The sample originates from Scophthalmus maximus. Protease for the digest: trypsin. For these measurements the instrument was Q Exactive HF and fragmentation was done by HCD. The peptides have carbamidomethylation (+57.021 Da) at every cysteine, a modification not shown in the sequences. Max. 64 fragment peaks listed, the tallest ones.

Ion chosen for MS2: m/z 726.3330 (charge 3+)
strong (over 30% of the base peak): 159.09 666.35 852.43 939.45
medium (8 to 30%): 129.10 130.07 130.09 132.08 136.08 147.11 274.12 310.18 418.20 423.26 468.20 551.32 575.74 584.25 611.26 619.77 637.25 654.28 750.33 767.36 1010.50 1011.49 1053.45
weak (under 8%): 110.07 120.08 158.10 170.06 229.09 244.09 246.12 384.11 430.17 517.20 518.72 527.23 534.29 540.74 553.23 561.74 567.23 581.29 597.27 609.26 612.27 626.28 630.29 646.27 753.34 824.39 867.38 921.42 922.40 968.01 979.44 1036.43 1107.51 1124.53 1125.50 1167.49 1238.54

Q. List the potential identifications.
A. WSGHWLGDNNASWDQLYK
Conf.: 99%
Other possibilities: none found

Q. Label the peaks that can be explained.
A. [(110.07, "imm(H)"), (129.10, "y1-H2O"), (130.09, "y1-NH3"), (136.08, "imm(Y)"), (147.11, "y1"), (159.09, "imm(W)"), (229.09, "NN internal"), (244.09, "DQ internal"), (246.12, "a2"), (274.12, "b2"), (310.18, "y2"), (418.20, "y6-NH3^2+"), (423.26, "y3"), (430.17, "WDQ internal"), (468.20, "b4"), (517.20, "SWDQ internal"), (518.72, "b9-NH3^2+"), (527.23, "b9^2+"), (534.29, "y4-NH3"), (551.32, "y4"), (575.74, "b10-NH3^2+"), (584.25, "b10^2+"), (611.26, "b11-NH3^2+"), (619.77, "b11^2+"), (626.28, "a5"), (654.28, "b5"), (666.35, "y5"), (767.36, "b6"), (824.39, "b7"), (852.43, "y6"), (939.45, "y7"), (1010.50, "y8"), (1036.43, "b9-NH3"), (1053.45, "b9"), (1107.51, "y9-NH3"), (1124.53, "y9"), (1167.49, "b10"), (1238.54, "b11")]

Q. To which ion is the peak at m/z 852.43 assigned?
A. The annotation at m/z 852.43 is y6, which stands for the last 6 residues (WDQLYK), charge 1+.

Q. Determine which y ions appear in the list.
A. y1, y2, y3, y4, y5, y6, y7, y8 and y9.